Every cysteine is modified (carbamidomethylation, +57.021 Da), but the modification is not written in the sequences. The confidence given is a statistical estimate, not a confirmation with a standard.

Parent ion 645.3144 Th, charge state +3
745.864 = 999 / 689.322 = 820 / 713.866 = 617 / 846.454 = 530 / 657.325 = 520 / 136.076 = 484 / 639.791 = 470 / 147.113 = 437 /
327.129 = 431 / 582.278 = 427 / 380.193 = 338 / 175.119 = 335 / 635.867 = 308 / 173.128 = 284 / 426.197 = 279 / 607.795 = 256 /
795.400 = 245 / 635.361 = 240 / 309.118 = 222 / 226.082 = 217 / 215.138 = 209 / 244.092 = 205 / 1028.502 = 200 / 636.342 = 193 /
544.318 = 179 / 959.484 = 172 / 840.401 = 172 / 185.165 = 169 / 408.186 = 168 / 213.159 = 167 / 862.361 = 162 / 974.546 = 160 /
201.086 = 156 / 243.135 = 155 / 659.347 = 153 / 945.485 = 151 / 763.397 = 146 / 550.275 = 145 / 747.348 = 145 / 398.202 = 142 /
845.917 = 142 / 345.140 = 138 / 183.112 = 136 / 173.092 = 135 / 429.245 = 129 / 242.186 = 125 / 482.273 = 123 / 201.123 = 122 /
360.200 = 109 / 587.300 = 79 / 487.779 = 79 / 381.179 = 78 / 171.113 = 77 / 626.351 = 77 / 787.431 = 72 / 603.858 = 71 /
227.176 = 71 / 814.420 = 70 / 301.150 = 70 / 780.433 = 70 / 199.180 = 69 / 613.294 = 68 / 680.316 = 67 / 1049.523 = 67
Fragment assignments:
* 175.12 = y1 +R
* 360.20 = y3 +AN
* 544.32 = y5 +AI
* 659.35 = y6 +D
* 787.43 = y7 +K
* 959.48 = y9 +GD
* 582.28 = y11^2 +GM(+15.99)
* 639.79 = y12^2 +D
* 689.32 = y13^2 +V
* 745.86 = y14^2 +I
* 795.40 = y15^2 +V
* 845.92 = y16^2 +T
* 244.09 = b2 +EN
* 345.14 = b3 +T
* 550.28 = y11-CH4SO^2
* 657.33 = y13-CH4SO^2
* 680.32 = y13-H2O^2
* 713.87 = y14-CH4SO^2
* 763.40 = y15-CH4SO^2
* 226.08 = b2-H2O
* 327.13 = b3-H2O
* 426.20 = b4-H2O
* 301.15 = int(GDK)
Peptide call: ENTVIVDGM(+15.99)GDKDAIANR 0.99
Elemental formula: C78H132N24O31S
Calculated monoisotopic mass: 1932.9211 Da
Bonds covered: 12 of 17
Precursor neutral mass: 1932.921 Da
Residues whose order the peaks leave open: E1-N2, G8-M9, G10-D11, A14-I15, A16-N17

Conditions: Enzyme: trypsin.